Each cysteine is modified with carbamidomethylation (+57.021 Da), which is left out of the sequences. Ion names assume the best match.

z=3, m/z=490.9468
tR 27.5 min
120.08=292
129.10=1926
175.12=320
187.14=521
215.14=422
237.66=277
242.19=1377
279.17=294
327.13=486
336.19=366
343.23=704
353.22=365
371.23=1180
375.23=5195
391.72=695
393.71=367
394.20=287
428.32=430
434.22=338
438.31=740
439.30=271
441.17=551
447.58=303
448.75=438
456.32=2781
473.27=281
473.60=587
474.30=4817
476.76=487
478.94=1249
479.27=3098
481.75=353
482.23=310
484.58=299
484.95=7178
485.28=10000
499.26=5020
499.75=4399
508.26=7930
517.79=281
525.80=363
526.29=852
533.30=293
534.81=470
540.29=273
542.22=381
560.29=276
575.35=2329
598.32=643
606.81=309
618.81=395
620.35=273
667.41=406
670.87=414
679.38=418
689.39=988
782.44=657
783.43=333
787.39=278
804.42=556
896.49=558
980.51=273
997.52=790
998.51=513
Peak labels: 175.12 = y1 +R; 375.23 = y3 +SL; 474.30 = y4 +V; 237.66 = y4(2+); 575.35 = y5 +T; 689.39 = y6 +N; 804.42 = y7 +D; 508.26 = y9(2+) +PN; 679.38 = y12(2+) +KTI; 242.19 = b2 +LK; 343.23 = b3 +T; 456.32 = b4 +I; 667.41 = b6 +PN; 782.44 = b7 +D; 391.72 = b7(2+); 896.49 = b8 +N; 448.75 = b8(2+); 997.52 = b9 +T; 279.17 = y5-H2O(2+); 336.19 = y6-H2O(2+); 787.39 = y7-NH3; 393.71 = y7-H2O(2+); 394.20 = y7-NH3(2+); 499.75 = y9-NH3(2+); 606.81 = y11-NH3(2+); 670.87 = y12-NH3(2+); 438.31 = b4-H2O; 980.51 = b9-NH3; 540.29 = b10-NH3(2+); 428.32 = a4; 484.95 = precursor-H2O(3+); 485.28 = precursor-NH3(3+); 187.14 = TI-CO internal; 215.14 = TI internal; 327.13 = PND internal; 441.17 = PNDN internal; 542.22 = PNDNT internal
Rank 1: LKTIPNDNTVSLR
Reliability: very high
PTMs: none
Calculated mass: 1469.8202 Da
Mass error: -1.1 ppm
Stretches of unproven order: P5-N6, S11-L12

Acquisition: Recorded for this sample: run type: standard. MS2 fragmentation method: HCD. Sample: chemically synthesised peptides.